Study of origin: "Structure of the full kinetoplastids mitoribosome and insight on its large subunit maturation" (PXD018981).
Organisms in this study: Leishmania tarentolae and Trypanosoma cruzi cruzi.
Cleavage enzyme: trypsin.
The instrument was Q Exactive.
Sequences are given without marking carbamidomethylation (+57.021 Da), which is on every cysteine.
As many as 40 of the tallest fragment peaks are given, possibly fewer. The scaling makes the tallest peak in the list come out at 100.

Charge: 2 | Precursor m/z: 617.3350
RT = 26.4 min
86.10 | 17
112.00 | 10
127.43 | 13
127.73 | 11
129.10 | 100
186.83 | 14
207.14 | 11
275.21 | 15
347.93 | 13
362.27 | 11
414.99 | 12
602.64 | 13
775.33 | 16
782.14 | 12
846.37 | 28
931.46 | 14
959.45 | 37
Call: LRCSEEALKK (confidence 90%)
Modifications: only the fixed ones
Precursor mass error: +0.6 ppm
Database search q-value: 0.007
Stretches of unproven order: L1-E6
Annotated peaks: L/I immonium = 86.10, y1-H2O+ = 129.10, y2+ = 275.21, b6+ = 775.33, b7+ = 846.37, a8+ = 931.46, b8+ = 959.45